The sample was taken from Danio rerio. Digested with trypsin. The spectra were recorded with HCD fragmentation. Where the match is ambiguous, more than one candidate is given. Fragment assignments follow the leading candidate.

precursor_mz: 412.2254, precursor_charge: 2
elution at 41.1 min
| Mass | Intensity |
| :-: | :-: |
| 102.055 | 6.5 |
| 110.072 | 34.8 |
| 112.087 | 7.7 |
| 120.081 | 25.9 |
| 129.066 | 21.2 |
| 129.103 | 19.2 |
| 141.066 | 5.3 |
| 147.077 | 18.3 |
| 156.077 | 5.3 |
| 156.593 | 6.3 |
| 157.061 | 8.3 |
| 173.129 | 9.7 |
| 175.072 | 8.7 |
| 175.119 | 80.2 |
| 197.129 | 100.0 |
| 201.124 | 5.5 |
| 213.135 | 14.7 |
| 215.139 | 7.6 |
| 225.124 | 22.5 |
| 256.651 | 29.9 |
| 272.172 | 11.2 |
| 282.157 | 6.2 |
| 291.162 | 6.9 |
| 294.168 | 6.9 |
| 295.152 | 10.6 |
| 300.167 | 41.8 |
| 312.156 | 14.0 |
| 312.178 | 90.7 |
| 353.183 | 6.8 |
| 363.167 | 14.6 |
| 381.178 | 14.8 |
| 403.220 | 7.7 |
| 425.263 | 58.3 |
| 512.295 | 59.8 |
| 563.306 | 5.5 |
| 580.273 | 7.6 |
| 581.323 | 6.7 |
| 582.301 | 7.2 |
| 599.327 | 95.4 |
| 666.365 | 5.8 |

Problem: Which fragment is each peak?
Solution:
m/z 197.129: a2
m/z 599.327: y5
m/z 312.178: y2
m/z 175.119: y1
m/z 512.295: y4
m/z 425.263: y3
m/z 300.167: y5^2
m/z 110.072: H immonium
m/z 256.651: y4^2
m/z 225.124: b2
m/z 147.077: int(SS-CO)
m/z 381.178: b4-H2O
m/z 312.156: b3
m/z 295.152: y2-NH3
m/z 173.129: int(LS-CO)
m/z 175.072: int(SS)
m/z 157.061: int(SS-H2O)
m/z 112.087: R-NH3 immonium
m/z 403.220: precursor-H2O^2
m/z 582.301: y5-NH3
m/z 291.162: y5-H2O^2
m/z 294.168: y2-H2O
m/z 201.124: int(LS)

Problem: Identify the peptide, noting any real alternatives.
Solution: {"(-17.03)-QLSSLHR": "99%"}

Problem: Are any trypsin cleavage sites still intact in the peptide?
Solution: No missed sites.

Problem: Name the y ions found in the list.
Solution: y1, y2, y3, y4 and y5.

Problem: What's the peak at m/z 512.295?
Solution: The signal at m/z 512.295 is annotated y4: the last 4 residues (SLHR), charge 1+.

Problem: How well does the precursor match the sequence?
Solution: Calc. m/z 412.2247, error +1.8 ppm.